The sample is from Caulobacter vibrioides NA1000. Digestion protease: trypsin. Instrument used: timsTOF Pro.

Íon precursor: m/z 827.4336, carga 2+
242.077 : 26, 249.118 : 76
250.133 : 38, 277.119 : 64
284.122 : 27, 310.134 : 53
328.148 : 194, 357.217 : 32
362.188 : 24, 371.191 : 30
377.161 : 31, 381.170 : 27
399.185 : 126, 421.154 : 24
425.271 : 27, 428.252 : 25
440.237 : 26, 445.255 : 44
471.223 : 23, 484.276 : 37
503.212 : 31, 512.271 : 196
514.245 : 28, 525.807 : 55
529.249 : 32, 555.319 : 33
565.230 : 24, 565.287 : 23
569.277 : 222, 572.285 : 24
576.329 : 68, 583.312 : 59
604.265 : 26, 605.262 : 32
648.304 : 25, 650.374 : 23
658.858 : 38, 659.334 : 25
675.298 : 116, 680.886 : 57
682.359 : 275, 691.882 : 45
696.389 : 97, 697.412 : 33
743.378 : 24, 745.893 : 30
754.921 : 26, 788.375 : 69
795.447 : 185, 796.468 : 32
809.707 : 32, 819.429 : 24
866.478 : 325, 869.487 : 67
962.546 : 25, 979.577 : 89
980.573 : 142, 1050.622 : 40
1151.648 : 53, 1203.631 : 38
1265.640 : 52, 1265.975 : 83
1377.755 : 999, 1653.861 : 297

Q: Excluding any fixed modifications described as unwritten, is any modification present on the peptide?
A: None to report.

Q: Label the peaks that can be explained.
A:
y3 440.237
y4 569.277
y5 682.359
y6 795.447
y7 866.478
y8 979.577
y9 1050.622
y9^2 525.807
y10 1151.648
y10^2 576.329
y12 1377.755
b2 277.119
b4 503.212
b5 604.265
b6 675.298
b7 788.375
y8-NH3 962.546
precursor 1653.861
int PET 328.148
int IEQ 371.191
int PETA 399.185
int LIEQ 484.276
int PETAL 512.271
int PETALA 583.312

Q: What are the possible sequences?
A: FEPETALALIEQHR
Posterior probability: 0.99

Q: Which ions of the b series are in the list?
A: b2, b4, b5, b6 and b7.

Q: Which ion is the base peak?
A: Ion y12 is the peak at m/z 1377.755: the last 12 residues (PETALALIEQHR), charge 1+.

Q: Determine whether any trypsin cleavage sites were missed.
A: Zero.

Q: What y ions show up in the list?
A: y3, y4, y5, y6, y7, y8, y9, y10 and y12.